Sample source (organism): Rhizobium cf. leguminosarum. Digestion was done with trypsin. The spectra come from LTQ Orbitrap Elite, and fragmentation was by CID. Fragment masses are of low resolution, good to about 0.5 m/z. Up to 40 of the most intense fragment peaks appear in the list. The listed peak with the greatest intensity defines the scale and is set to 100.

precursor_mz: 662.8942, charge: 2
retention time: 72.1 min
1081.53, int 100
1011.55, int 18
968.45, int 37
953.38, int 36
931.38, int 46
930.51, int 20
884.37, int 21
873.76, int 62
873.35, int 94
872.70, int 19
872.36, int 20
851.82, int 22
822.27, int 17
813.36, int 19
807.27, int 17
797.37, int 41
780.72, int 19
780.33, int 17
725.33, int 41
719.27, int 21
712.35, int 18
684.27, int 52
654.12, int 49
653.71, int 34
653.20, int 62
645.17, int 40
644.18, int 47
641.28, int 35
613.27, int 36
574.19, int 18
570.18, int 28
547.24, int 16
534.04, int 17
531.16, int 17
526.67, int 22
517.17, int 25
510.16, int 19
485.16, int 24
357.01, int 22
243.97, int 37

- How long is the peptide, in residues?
  The peptide is 12 residues long.

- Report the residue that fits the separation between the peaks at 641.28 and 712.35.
  The gap is 71.07, which matches alanine (A), residue mass 71.04.

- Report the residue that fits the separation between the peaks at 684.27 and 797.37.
  Gap: 113.10 | Match: leucine or isoleucine (L/I) | Residue mass: 113.08

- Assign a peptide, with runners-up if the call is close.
  - AEITLLAQQLPK	99%

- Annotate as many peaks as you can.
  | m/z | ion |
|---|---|
| 243.97 | y(2)+ |
| 357.01 | y(3)+ |
| 485.16 | y(4)+ |
| 510.16 | b(5)-H2O+ |
| 613.27 | y(5)+ |
| 641.28 | b(6)+ |
| 653.71 | prec-H2O++ |
| 684.27 | y(6)+ |
| 712.35 | b(7)+ |
| 780.33 | y(7)-NH3+ |
| 797.37 | y(7)+ |
| 822.27 | b(8)-H2O+ |
| 968.45 | b(9)+ |
| 1011.55 | y(9)+ |
| 1081.53 | b(10)+ |

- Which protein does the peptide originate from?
  UTP--glucose-1-phosphate uridylyltransferase (A4U53_05270, A0A179BGC6, Rhizobium leguminosarum), residues 88 to 99; the same sequence is also encoded elsewhere (other genes: 6).

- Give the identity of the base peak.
  m/z 1081.53, ion b(10)+, the first 10 residues (AEITLLAQQL), charge 1+.

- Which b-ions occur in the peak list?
  b6, b7, b9 and b10.

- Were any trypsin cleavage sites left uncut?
  Missed sites: 0.